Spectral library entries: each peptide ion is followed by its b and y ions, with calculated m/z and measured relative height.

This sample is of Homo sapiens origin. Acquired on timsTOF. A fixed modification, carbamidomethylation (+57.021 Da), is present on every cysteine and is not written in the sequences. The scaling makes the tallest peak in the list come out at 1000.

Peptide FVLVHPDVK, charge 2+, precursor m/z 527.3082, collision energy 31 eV
246.181 , 173 = y(2)
247.144 , 224 = b(2)
360.228 , 257 = b(3)
361.208 , 260 = y(3)
458.261 , 695 = y(4)
595.320 , 573 = y(5)
596.355 , 155 = b(5)
694.388 , 407 = y(6)
807.472 , 1000 = y(7)
808.435 , 440 = b(7)
906.541 , 148 = y(8)
907.504 , 168 = b(8)

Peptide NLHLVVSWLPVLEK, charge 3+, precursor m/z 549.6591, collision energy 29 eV
276.155 , 244 = y(2)
365.193 , 200 = b(3)
389.239 , 249 = y(3)
475.266 , 720 = b(8)^2
478.277 , 316 = b(4)
488.308 , 280 = y(4)
577.346 , 355 = b(5)
585.350 , 289 = y(10)^2
585.361 , 1000 = y(5)
676.414 , 298 = b(6)
698.445 , 253 = y(6)
763.446 , 227 = b(7)
884.524 , 365 = y(7)
971.556 , 293 = y(8)
1062.609 , 227 = b(9)

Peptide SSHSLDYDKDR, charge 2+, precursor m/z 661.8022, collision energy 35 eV
399.162 , 868 = b(4)
533.268 , 1000 = y(4)
696.331 , 904 = y(5)
811.358 , 603 = y(6)
924.442 , 458 = y(7)
1011.474 , 530 = y(8)
1033.458 , 217 = b(9)

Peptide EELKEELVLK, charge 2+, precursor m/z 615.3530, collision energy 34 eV
259.092 , 213 = b(2)
260.197 , 713 = y(2)
359.265 , 426 = y(3)
372.177 , 629 = b(3)
500.271 , 204 = b(4)
601.392 , 519 = y(5)
629.314 , 389 = b(5)
730.435 , 389 = y(6)
758.357 , 1000 = b(6)
858.529 , 629 = y(7)
871.441 , 250 = b(7)
970.509 , 287 = b(8)
971.614 , 583 = y(8)
1083.593 , 417 = b(9)

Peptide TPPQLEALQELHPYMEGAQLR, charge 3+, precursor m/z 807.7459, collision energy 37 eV
424.219 , 509 = b(4)
532.763 , 969 = y(9)^2
537.303 , 1000 = b(5)
544.320 , 233 = y(5)
601.293 , 528 = y(10)^2
666.346 , 522 = b(6)
673.363 , 233 = y(6)
679.359 , 773 = b(12)^2
722.356 , 906 = y(12)^2
786.385 , 440 = y(13)^2
804.403 , 220 = y(7)
809.417 , 459 = b(14)^2
842.927 , 484 = y(14)^2
850.467 , 333 = b(8)
874.937 , 296 = b(15)^2
942.967 , 465 = y(16)^2
967.467 , 271 = y(8)
999.509 , 340 = y(17)^2
1063.539 , 157 = y(18)^2
1064.519 , 365 = y(9)
1067.517 , 170 = b(19)^2
1107.568 , 428 = b(10)
1112.065 , 371 = y(19)^2
1201.578 , 170 = y(10)
1220.652 , 308 = b(11)

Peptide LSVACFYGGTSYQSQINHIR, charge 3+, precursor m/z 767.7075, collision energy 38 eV
201.123 , 319 = b(2)
300.192 , 455 = b(3)
371.229 , 291 = b(4)
531.260 , 343 = b(5)
539.305 , 155 = y(4)
652.389 , 432 = y(5)
673.844 , 512 = y(11)^2
702.355 , 366 = y(12)^2
730.866 , 465 = y(13)^2
812.397 , 1000 = y(14)^2
867.480 , 207 = y(7)
885.932 , 239 = y(15)^2
965.947 , 164 = y(16)^2
995.538 , 291 = y(8)
1001.465 , 413 = y(17)^2
1051.000 , 301 = y(18)^2
1056.482 , 333 = b(10)
1094.516 , 493 = y(19)^2
1158.601 , 329 = y(9)
1460.724 , 207 = y(13)

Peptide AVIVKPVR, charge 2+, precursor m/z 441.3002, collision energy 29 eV
284.197 , 211 = b(3)
371.240 , 583 = y(3)
499.335 , 1000 = y(4)
598.404 , 494 = y(5)
707.481 , 43 = b(7)
711.488 , 215 = y(6)
810.556 , 53 = y(7)

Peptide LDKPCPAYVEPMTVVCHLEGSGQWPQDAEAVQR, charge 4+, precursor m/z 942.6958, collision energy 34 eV
303.178 , 174 = y(2)
402.246 , 162 = y(3)
473.283 , 156 = y(4)
507.254 , 1000 = y(9)^2
522.763 , 28 = b(9)^2
587.284 , 254 = b(10)^2
600.294 , 443 = y(10)^2
602.326 , 376 = y(5)
614.297 , 281 = b(5)
673.363 , 168 = y(6)
782.387 , 202 = b(7)
788.390 , 257 = y(7)
916.448 , 205 = y(8)
945.450 , 125 = b(8)
1013.501 , 257 = y(9)
1120.531 , 49 = b(19)^2
1133.537 , 156 = y(20)^2
1173.561 , 95 = b(10)
1192.558 , 183 = b(21)^2
1199.580 , 83 = y(10)
1221.068 , 260 = b(22)^2
1285.098 , 245 = b(23)^2
1298.108 , 180 = y(23)^2
1362.629 , 205 = y(24)^2
1378.137 , 260 = b(24)^2

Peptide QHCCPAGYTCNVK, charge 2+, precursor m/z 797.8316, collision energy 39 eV
266.125 , 583 = b(2)
360.224 , 76 = y(3)
426.155 , 795 = b(3)
520.255 , 439 = y(4)
586.186 , 705 = b(4)
621.302 , 1000 = y(5)
754.276 , 417 = b(6)
784.366 , 348 = y(6)
811.297 , 447 = b(7)
841.387 , 205 = y(7)
912.424 , 576 = y(8)
974.361 , 432 = b(8)
1009.477 , 394 = y(9)
1075.408 , 68 = b(9)
1169.508 , 394 = y(10)
1235.439 , 68 = b(10)
1329.538 , 856 = y(11)

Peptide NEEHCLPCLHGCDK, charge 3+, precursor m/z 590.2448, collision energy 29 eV
244.093 , 380 = b(2)
422.170 , 343 = y(3)
510.194 , 488 = b(4)
616.251 , 1000 = y(5)
670.225 , 596 = b(5)
763.321 , 151 = y(12)^2
783.309 , 458 = b(6)
986.418 , 355 = y(8)

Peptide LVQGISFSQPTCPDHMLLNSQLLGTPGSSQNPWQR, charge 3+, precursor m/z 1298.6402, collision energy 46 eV
303.178 , 733 = y(2)
578.778 , 1000 = y(10)^2
598.356 , 881 = b(6)
629.302 , 891 = y(11)^2
915.443 , 456 = y(7)
960.515 , 446 = b(9)
1156.549 , 218 = y(10)
1177.567 , 218 = b(21)^2
1234.109 , 406 = b(22)^2
1257.597 , 307 = y(11)
1290.651 , 772 = b(23)^2
1368.653 , 406 = y(24)^2
1369.686 , 228 = b(25)^2

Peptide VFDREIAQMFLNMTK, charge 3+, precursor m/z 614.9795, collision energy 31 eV
377.202 , 1000 = y(6)^2
442.722 , 648 = y(7)^2
480.251 , 570 = b(8)^2
493.244 , 406 = y(4)
518.272 , 352 = b(4)
606.328 , 477 = y(5)
647.315 , 641 = b(5)
732.869 , 438 = b(12)^2
753.396 , 891 = y(6)
760.399 , 336 = b(6)
798.897 , 562 = y(13)^2
831.436 , 508 = b(7)
872.431 , 336 = y(14)^2
884.437 , 141 = y(7)
959.495 , 141 = b(8)
1090.535 , 320 = b(9)

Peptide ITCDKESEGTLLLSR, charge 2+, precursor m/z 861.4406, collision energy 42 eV
490.197 , 1000 = b(4)
618.292 , 809 = b(5)
747.334 , 853 = b(6)
759.472 , 853 = y(7)
888.515 , 956 = y(8)
975.547 , 662 = y(9)
1104.589 , 926 = y(10)
1232.684 , 956 = y(11)